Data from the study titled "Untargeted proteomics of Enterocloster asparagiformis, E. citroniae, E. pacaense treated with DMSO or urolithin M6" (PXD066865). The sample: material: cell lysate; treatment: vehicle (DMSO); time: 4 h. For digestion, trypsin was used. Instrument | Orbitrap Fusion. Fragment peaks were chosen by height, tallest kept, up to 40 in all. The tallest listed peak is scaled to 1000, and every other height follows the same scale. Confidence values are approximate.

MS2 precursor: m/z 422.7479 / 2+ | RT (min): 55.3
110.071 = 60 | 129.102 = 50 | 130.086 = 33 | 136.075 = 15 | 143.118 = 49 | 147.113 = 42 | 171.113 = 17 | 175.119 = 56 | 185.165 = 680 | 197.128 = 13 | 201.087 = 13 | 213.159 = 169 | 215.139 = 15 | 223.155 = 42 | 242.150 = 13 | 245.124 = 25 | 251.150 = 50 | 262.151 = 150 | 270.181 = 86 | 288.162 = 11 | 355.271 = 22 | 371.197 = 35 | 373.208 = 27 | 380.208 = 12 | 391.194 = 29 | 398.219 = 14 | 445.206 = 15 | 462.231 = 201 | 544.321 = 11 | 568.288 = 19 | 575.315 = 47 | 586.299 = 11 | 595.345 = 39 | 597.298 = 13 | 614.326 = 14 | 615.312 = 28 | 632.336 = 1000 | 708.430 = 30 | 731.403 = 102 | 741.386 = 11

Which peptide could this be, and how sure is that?
  LVGIAESR - 99%

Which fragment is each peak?
y1 at 175.119, y2 at 262.151, y3 at 391.194, y4 at 462.231, y5 at 575.315, y5^2 at 288.162, y6 at 632.336, y7 at 731.403, b2 at 213.159, b3 at 270.181, y2-NH3 at 245.124, y4-NH3 at 445.206, y6-H2O at 614.326, y6-NH3 at 615.312, a2 at 185.165, internal GI-CO at 143.118, internal GI at 171.113, internal AE at 201.087, internal GIA at 242.150
Likely interfering peptide: HLFSTLK/2 at m/z 423.25, with y1 at 147.113, b2 at 251.150, b3 at 398.219, b5 at 586.299, y5 at 595.345, y6 at 708.430